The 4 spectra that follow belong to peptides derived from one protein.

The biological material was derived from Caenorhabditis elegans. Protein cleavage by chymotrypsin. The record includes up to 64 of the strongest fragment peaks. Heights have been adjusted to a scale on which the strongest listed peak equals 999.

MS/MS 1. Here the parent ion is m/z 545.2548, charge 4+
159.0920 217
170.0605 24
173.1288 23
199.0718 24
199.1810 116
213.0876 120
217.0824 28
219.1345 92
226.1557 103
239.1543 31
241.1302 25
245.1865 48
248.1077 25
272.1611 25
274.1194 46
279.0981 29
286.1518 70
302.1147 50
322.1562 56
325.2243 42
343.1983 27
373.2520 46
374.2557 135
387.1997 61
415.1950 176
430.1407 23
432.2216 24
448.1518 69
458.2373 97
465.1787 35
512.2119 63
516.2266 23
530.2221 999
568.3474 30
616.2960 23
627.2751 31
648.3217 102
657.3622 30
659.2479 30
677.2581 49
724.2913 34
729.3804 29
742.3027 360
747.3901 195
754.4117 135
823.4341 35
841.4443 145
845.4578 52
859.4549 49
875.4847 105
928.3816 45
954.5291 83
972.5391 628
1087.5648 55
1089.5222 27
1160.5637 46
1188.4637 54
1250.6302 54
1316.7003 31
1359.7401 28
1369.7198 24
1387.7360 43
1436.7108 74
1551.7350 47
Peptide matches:
1. REEDPDWYDPKVKDGESL - 99%
Matched peaks: {"y2": 219.1345, "y6": 648.3217, "y7": 747.3901, "y8": 875.4847, "y9": 972.5391, "y10": 1087.5648, "y11": 1250.6302, "y12": 1436.7108, "y13": 1551.7350, "b2": 286.1518, "b3": 415.1950, "b4": 530.2221, "b5": 627.2751, "b6": 742.3027, "b7": 928.3816, "y7-H2O": 729.3804, "y9-H2O": 954.5291, "b4-H2O": 512.2119, "b6-H2O": 724.2913, "b9-H2O": 1188.4637, "a3": 387.1997, "int ES-H2O": 199.0718, "int DP": 213.0876, "int ES": 217.0824, "int PK": 226.1557, "int DW-CO": 274.1194, "int YD": 279.0981, "int DW": 302.1147, "int PKV": 325.2243, "int VKD": 343.1983, "int DWY": 465.1787, "int PKVKD": 568.3474, "int PDWYD": 677.2581, "imm. W": 159.0920}

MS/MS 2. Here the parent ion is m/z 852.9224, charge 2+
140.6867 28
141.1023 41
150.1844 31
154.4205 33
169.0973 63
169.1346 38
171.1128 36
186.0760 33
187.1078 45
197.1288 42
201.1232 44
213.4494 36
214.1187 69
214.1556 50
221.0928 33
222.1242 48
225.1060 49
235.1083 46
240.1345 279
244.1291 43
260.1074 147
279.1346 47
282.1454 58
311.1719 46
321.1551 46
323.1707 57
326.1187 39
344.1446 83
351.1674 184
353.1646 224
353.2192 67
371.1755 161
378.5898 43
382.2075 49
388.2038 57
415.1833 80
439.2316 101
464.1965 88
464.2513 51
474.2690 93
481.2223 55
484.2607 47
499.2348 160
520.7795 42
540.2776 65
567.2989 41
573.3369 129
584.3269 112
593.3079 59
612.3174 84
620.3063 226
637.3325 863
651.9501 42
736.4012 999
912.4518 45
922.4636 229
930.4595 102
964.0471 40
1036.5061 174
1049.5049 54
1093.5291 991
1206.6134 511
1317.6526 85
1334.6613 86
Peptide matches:
1. (pyro)-QKMQLGNADVPTTRY - 99%
Matched peaks: {"y3": 439.2316, "y4": 540.2776, "y5": 637.3325, "y6": 736.4012, "y8": 922.4636, "y9": 1036.5061, "y10": 1093.5291, "y11": 1206.6134, "y12": 1334.6613, "b2": 240.1345, "b3": 371.1755, "b4": 499.2348, "b5": 612.3174, "y2-NH3": 321.1551, "y5-NH3": 620.3063, "y12-NH3": 1317.6526, "b2-H2O": 222.1242, "b3-H2O": 353.1646, "b4-H2O": 481.2223, "a5": 584.3269, "int VP-CO": 169.1346, "int LG": 171.1128, "int VP": 197.1288, "int MQ": 260.1074, "int KMQ": 388.2038}

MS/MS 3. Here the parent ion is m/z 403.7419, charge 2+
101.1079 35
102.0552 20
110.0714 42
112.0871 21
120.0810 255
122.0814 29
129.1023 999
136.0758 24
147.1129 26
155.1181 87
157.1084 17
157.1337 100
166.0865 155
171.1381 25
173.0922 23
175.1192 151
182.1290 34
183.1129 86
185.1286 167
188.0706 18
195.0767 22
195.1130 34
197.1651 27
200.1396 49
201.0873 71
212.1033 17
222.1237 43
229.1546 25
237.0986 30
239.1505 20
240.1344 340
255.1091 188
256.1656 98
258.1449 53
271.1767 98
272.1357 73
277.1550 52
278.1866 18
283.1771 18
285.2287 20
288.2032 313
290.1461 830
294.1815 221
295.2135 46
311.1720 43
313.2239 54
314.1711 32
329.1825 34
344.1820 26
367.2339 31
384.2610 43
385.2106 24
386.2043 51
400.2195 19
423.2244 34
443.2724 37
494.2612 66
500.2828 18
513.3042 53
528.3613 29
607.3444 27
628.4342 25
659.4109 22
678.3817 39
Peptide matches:
1. KAIAEKF - 99%
Matched peaks: {"y1": 166.0865, "y2": 294.1815, "y3": 423.2244, "y4": 494.2612, "y5": 607.3444, "y6": 678.3817, "b2": 200.1396, "b3": 313.2239, "b4": 384.2610, "b5": 513.3042, "y2-NH3": 277.1550, "b2-H2O": 182.1290, "b2-NH3": 183.1129, "b3-H2O": 295.2135, "b4-NH3": 367.2339, "a1": 101.1079, "a3": 285.2287, "int AIA": 256.1656, "int AEK-H2O": 311.1720, "int IAE": 314.1711, "int AEK": 329.1825, "int AIAE": 385.2106, "imm. E": 102.0552, "imm. F": 120.0810}

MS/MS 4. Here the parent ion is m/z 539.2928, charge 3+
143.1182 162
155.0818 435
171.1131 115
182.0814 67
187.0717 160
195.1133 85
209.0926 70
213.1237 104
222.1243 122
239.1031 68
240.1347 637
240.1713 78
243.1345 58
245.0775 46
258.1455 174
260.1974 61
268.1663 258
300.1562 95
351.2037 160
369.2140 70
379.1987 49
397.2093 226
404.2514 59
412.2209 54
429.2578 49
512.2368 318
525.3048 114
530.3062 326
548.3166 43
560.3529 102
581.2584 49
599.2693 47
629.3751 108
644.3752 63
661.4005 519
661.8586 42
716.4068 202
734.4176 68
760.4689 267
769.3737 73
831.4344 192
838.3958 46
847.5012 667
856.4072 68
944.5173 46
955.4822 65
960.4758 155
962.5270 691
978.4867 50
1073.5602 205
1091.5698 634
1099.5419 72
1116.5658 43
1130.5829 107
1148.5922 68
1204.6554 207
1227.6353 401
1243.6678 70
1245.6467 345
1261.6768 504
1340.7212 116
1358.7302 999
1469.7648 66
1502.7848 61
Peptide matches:
1. KEPGLEDSVTRSGKL - 99%
Matched peaks: {"y2": 260.1974, "y4": 404.2514, "y5": 560.3529, "y6": 661.4005, "y7": 760.4689, "y8": 847.5012, "y9": 962.5270, "y10": 1091.5698, "y11": 1204.6554, "y12": 1261.6768, "y13": 1358.7302, "b2": 258.1455, "b4": 412.2209, "b5": 525.3048, "b7": 769.3737, "b8": 856.4072, "b9": 955.4822, "y6-NH3": 644.3752, "y9-H2O": 944.5173, "y10-H2O": 1073.5602, "y12-H2O": 1243.6678, "y13-H2O": 1340.7212, "y14-H2O": 1469.7648, "b2-H2O": 240.1347, "b8-H2O": 838.3958, "int GL-CO": 143.1182, "int PG": 155.0818, "int GL": 171.1131, "int LE": 243.1345, "int ED": 245.0775, "int PGL": 268.1663, "int GLE": 300.1562, "int EPGL": 397.2093, "int RSGK": 429.2578, "int PGLED": 512.2368, "int PGLEDS": 599.2693}

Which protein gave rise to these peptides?
Complex I-B14.7 (nduf-11, Q17512).

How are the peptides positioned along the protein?
KEPGLEDSVTRSGKL (36-50), REEDPDWYDPKVKDGESL (58-75), KAIAEKF (114-120), QKMQLGNADVPTTRY (313-327).

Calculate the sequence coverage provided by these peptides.
55 of 327 residues; coverage 17%.